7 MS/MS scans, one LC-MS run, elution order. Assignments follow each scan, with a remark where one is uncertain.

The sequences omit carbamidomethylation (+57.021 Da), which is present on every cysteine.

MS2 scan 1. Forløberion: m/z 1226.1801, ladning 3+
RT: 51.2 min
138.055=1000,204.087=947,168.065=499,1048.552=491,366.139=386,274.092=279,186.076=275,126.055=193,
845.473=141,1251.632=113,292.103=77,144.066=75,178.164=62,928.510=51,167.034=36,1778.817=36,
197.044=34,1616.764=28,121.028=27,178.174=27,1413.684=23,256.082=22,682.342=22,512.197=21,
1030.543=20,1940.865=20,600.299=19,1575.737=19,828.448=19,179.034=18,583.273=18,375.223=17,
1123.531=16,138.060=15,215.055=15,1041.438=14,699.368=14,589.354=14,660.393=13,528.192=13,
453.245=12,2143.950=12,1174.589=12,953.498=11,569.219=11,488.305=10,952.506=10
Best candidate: ANATIEVK carrying about 2831 Da of N-glycan of unsettled composition
ID confidence: 0.90
Peaks accounted for:
m/z 138.06: HexNAc fragment oxonium
m/z 144.07: HexNAc fragment oxonium
m/z 168.07: HexNAc-2H2O oxonium
m/z 186.08: HexNAc-H2O oxonium
m/z 204.09: HexNAc oxonium
m/z 274.09: NeuAc-H2O oxonium
m/z 292.10: NeuAc oxonium
m/z 366.14: HexHexNAc oxonium
m/z 375.22: y3
m/z 453.25: b5-H2O
m/z 488.31: y4
m/z 512.20: HexHexNAcFuc oxonium
m/z 528.19: Hex2HexNAc oxonium
m/z 583.27: b6-NH3
m/z 589.35: y5
m/z 600.30: b6
m/z 660.39: y6
m/z 682.34: b7-NH3
m/z 699.37: b7
m/z 845.47: Y0
m/z 1048.55: Y1
m/z 1251.63: Y2
m/z 1413.68: Y3
m/z 1575.74: Y4

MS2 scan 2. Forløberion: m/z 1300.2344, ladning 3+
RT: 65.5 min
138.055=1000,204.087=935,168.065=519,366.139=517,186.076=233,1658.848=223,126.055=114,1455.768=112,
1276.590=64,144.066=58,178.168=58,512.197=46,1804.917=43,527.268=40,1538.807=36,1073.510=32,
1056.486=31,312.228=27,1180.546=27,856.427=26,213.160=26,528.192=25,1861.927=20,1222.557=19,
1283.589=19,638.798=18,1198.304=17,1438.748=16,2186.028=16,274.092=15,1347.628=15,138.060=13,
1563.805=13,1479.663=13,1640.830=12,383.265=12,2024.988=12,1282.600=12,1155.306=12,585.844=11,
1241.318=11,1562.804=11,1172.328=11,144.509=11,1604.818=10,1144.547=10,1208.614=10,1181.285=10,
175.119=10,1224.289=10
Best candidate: VLVAPPSEEANTTK, glycosylated (about 2442 Da of glycan, composition uncertain), taking the precursor as the M+1 isotope peak
ID confidence: 0.90
Peaks accounted for:
m/z 138.06: HexNAc fragment oxonium
m/z 144.07: HexNAc fragment oxonium
m/z 168.07: HexNAc-2H2O oxonium
m/z 186.08: HexNAc-H2O oxonium
m/z 204.09: HexNAc oxonium
m/z 213.16: b2
m/z 312.23: b3
m/z 366.14: HexHexNAc oxonium
m/z 383.27: b4
m/z 512.20: HexHexNAcFuc oxonium
m/z 528.19: Hex2HexNAc oxonium
m/z 1056.49: y10-NH3
m/z 1073.51: y10
m/z 1144.55: y11
m/z 1208.61: b12
m/z 1455.77: Y0
m/z 1658.85: Y1
m/z 1804.92: Y1+Fuc
m/z 1861.93: Y2
m/z 2186.03: Y4

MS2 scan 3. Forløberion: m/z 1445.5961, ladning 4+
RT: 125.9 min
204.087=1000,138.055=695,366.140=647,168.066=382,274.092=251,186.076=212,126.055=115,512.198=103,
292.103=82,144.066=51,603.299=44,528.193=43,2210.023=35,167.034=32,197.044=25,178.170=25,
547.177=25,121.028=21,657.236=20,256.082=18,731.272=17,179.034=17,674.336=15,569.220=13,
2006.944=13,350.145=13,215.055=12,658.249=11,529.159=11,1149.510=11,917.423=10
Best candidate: AVISMLNETMNEAPEETK carrying about 3771 Da of N-glycan of unsettled composition, taking the precursor as the M+1 isotope peak
ID confidence: 0.90
Peaks accounted for:
m/z 138.06: HexNAc fragment oxonium
m/z 144.07: HexNAc fragment oxonium
m/z 168.07: HexNAc-2H2O oxonium
m/z 186.08: HexNAc-H2O oxonium
m/z 204.09: HexNAc oxonium
m/z 274.09: NeuAc-H2O oxonium
m/z 292.10: NeuAc oxonium
m/z 366.14: HexHexNAc oxonium
m/z 512.20: HexHexNAcFuc oxonium
m/z 528.19: Hex2HexNAc oxonium
m/z 603.30: y5
m/z 657.24: HexHexNAcNeuAc oxonium
m/z 674.34: y6
m/z 917.42: y8
m/z 1149.51: y10
m/z 2006.94: Y0
m/z 2210.02: Y1

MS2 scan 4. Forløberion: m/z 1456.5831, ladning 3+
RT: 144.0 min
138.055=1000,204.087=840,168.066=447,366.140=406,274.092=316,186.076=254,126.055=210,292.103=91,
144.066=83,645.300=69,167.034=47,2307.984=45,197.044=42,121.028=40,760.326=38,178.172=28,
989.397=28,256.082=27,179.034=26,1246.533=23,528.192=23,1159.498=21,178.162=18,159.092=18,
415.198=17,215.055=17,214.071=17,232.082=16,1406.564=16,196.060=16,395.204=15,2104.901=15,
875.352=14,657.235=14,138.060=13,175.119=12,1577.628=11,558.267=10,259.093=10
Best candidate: LDWLGNCSGLNDDSYGYR plus an N-glycan near 2263 Da; its composition is open
ID confidence: 0.90
Peaks accounted for:
m/z 138.06: HexNAc fragment oxonium
m/z 144.07: HexNAc fragment oxonium
m/z 159.09: imm W
m/z 168.07: HexNAc-2H2O oxonium
m/z 175.12: y1
m/z 186.08: HexNAc-H2O oxonium
m/z 204.09: HexNAc oxonium
m/z 274.09: NeuAc-H2O oxonium
m/z 292.10: NeuAc oxonium
m/z 366.14: HexHexNAc oxonium
m/z 395.20: y3
m/z 415.20: b3
m/z 528.19: Hex2HexNAc oxonium
m/z 558.27: y4
m/z 645.30: y5
m/z 657.24: HexHexNAcNeuAc oxonium
m/z 760.33: y6
m/z 875.35: y7
m/z 989.40: y8
m/z 1159.50: y10
m/z 1246.53: y11
m/z 1406.56: y12
m/z 1577.63: y14
m/z 2104.90: Y0
m/z 2307.98: Y1

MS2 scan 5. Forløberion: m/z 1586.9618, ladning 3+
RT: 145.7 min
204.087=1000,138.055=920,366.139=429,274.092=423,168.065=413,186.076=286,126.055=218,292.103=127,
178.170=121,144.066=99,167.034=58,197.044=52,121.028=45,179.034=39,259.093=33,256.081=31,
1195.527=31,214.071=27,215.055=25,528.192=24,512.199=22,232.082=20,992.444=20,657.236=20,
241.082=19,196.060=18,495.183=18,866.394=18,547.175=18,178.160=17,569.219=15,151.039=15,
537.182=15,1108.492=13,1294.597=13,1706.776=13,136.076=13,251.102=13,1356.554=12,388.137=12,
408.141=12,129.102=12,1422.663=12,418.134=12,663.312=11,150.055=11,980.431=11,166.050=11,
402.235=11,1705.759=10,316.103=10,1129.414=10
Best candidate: unassigned

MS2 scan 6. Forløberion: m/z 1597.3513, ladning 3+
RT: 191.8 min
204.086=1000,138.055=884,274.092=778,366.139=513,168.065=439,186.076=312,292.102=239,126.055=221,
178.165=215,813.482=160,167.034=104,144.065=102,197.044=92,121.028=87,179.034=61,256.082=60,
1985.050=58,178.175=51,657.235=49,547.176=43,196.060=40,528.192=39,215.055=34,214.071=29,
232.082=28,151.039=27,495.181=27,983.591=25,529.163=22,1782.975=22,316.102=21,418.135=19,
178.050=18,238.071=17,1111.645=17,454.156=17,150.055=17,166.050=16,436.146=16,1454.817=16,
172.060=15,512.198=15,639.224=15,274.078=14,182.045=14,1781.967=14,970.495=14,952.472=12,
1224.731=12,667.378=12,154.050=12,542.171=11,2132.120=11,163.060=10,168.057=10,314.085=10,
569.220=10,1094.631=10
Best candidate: NN(+3007.06)VTEIQGIPGAASGLIK at M+1
ID confidence: 0.90
PTMs: an N-glycan of composition HexNAc5Hex6Fuc1NeuAc3 on N2
Molecular formula: C192H318N30O109
Explained intensity: 76%
Peaks accounted for:
m/z 138.06: HexNAc fragment oxonium
m/z 144.07: HexNAc fragment oxonium
m/z 168.07: HexNAc-2H2O oxonium
m/z 186.08: HexNAc-H2O oxonium
m/z 204.09: HexNAc oxonium
m/z 274.09: NeuAc-H2O oxonium
m/z 292.10: NeuAc oxonium
m/z 366.14: HexHexNAc oxonium
m/z 512.20: HexHexNAcFuc oxonium
m/z 528.19: Hex2HexNAc oxonium
m/z 657.24: HexHexNAcNeuAc oxonium
m/z 813.48: y9
m/z 952.47: b9-NH3
m/z 983.59: y11
m/z 1111.65: y12
m/z 1224.73: y13
m/z 1454.82: y15
m/z 1781.97: Y0
m/z 1782.98: Y0 isotope
m/z 1985.05: Y1

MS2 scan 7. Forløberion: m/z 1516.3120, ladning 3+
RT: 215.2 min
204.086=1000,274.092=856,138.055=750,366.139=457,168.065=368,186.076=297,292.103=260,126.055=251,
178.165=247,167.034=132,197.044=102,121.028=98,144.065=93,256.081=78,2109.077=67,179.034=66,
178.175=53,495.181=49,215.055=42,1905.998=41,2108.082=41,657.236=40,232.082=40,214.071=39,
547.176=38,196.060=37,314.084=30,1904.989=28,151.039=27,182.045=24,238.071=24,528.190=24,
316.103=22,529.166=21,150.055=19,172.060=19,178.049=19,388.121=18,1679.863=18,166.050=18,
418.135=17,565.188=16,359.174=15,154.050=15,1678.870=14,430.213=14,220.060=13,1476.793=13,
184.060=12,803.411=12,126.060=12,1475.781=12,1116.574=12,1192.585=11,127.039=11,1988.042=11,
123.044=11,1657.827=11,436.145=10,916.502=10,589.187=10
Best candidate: LMNAPLYLAEWQNITK with an N-glycan of about 2642 Da, composition not settled
ID confidence: 0.90
Peaks accounted for:
m/z 138.06: HexNAc fragment oxonium
m/z 144.07: HexNAc fragment oxonium
m/z 168.07: HexNAc-2H2O oxonium
m/z 186.08: HexNAc-H2O oxonium
m/z 204.09: HexNAc oxonium
m/z 274.09: NeuAc-H2O oxonium
m/z 292.10: NeuAc oxonium
m/z 359.17: b3
m/z 366.14: HexHexNAc oxonium
m/z 430.21: b4
m/z 528.19: Hex2HexNAc oxonium
m/z 657.24: HexHexNAcNeuAc oxonium
m/z 803.41: b7
m/z 916.50: b8
m/z 1116.57: b10
m/z 1475.78: y12
m/z 1476.79: y12 isotope
m/z 1657.83: b14
m/z 1904.99: Y0
m/z 1906.00: Y0 isotope
m/z 2108.08: Y1
m/z 2109.08: Y1 isotope

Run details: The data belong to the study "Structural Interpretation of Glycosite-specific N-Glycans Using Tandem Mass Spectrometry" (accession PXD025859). Sample conditions: organism: Mus musculus; material: brain; treatment: untreated; extract: C18 desalting, MAX then HILIC glycopeptide enrichment. Proteolysis: trypsin. How were the spectra acquired? On Orbitrap Fusion Lumos, using HCD.